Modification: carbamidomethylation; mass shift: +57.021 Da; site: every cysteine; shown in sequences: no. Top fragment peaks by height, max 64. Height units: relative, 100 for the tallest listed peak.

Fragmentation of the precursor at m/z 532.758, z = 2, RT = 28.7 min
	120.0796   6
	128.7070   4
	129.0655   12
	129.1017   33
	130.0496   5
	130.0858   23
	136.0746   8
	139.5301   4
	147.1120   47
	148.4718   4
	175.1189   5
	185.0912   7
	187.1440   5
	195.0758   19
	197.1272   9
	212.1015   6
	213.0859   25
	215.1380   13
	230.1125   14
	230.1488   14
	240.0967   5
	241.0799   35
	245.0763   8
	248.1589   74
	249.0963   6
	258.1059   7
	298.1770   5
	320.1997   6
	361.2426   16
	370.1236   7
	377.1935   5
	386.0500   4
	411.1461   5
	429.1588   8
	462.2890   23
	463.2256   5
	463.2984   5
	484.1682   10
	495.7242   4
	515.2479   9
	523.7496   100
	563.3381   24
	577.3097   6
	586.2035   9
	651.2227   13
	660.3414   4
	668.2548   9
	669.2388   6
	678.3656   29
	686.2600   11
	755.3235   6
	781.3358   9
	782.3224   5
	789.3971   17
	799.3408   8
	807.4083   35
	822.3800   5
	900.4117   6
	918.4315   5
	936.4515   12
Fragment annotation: [(147.1120, "y1"), (248.1589, "y2"), (361.2426, "y3"), (462.2890, "y4"), (563.3381, "y5"), (678.3656, "y6"), (807.4083, "y7"), (936.4515, "y8"), (258.1059, "b2"), (129.1017, "y1-H2O"), (130.0858, "y1-NH3"), (230.1488, "y2-H2O"), (789.3971, "y7-H2O"), (918.4315, "y8-H2O"), (240.0967, "b2-H2O"), (241.0799, "b2-NH3"), (370.1236, "b3-NH3"), (484.1682, "b4-H2O"), (586.2035, "b5-NH3"), (686.2600, "b6-H2O"), (799.3408, "b7-H2O"), (230.1125, "a2"), (523.7496, "p-H2O 2+"), (187.1440, "internal TI-CO"), (197.1272, "internal TI-H2O"), (215.1380, "internal TI"), (245.0763, "internal ED")]
Best candidate: QEEDTTITK (prob. 99%)
Mods: none
Chemical formula: C43H73N11O20
Share of listed intensity explained: 71%
Bonds covered: 8 of 8
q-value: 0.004
From protein: Guanyl-specific ribonuclease pgl-3 (pgl-3, G5EBV6)
Organism: Caenorhabditis elegans
Precursor neutral mass: 1063.501 Da
Stretches of unproven order: none

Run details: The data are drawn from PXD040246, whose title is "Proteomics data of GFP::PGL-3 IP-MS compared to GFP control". Organism: Caenorhabditis elegans. Experimental condition: material: embryos; treatment: heat stress (26 °C); extract: GFP-Trap immunoprecipitation. Peptides were generated by digestion with trypsin. Spectra were recorded on Orbitrap Exploris 480 using HCD fragmentation.